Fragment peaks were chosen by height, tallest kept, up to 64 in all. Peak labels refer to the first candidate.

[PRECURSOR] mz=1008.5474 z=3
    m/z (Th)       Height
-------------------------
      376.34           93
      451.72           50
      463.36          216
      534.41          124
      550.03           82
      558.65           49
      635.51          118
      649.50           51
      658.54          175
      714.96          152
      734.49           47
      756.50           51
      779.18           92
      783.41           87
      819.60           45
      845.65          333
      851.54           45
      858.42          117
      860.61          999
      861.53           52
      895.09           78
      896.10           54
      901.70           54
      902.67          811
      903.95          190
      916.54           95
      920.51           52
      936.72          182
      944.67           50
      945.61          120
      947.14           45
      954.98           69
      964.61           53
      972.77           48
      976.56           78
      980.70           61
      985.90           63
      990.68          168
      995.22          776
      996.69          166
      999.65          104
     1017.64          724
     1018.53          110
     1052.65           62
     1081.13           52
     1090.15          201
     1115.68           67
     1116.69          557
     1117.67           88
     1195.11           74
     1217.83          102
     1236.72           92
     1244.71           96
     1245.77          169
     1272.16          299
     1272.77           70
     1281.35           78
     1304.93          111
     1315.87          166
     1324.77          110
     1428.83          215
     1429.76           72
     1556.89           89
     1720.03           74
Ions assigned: 376.34 is y1 | 463.36 is y2 | 534.41 is y3 | 635.51 is y4 | 658.54 is b10^2 | 714.96 is b11^2 | 734.49 is y12^2 | 779.18 is b12^2 | 845.65 is y6 | 851.54 is b13-H2O^2 | 860.61 is b13^2 | 895.09 is b14-H2O^2 | 902.67 is y7 | 903.95 is b14^2 | 916.54 is b6 | 945.61 is b15-H2O^2 or y16-H2O^2 | 995.22 is b16-H2O^2 or y17-H2O^2 | 999.65 is b7-H2O or y8-H2O | 1017.64 is y8 or b7 | 1052.65 is b17-H2O^2 | 1081.13 is b18-H2O^2 | 1090.15 is b18^2 | 1116.69 is y9 or b8 | 1195.11 is b20^2 | 1217.83 is y10 | 1236.72 is b21-H2O^2 | 1244.71 is b9 | 1245.77 is b21^2 | 1272.16 is b22-H2O^2 | 1281.35 is b22^2 | 1304.93 is y11 | 1315.87 is b10 or b23-H2O^2 | 1324.77 is b23^2 | 1428.83 is b11 | 1429.76 is b11 iso1 | 1556.89 is b12 | 1720.03 is b13
Candidate peptides:
  (tmt)-LQESTQTVQALQYSTVDGPLTASK(tmt)	99%
Modifications: a TMT 6/10/11-plex tag on the N-terminus and a TMT 6/10/11-plex tag on K24
Calculated mass: 3022.6228 Da
Precursor mass error: -0.8 ppm
Cleavages seen: 13 of 23
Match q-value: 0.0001
From protein: Serine/threonine-protein kinase MRCK alpha (CDC42BPA, Q5VT25)
Protein positions: 462-485
Neutral mass: 3022.620 Da
Order taken from the database: L1-Q6, T7-Q9, T15-D17, P19-L20

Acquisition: The material is from Homo sapiens. The sample: run type: fraction series; strain: Jurkat; material: cells; health: T-cell acute lymphoblastic leukemia cell line; time: 4 hours; tmt channels: vehicle (DMSO) x3, ALV1 1 µM, ALV2 1 µM; fraction: 17. The digest was prepared with trypsin. The measurements used Orbitrap Fusion Lumos as the mass spectrometer and CID for fragmentation. Fragment m/z values are accurate only to about 0.5.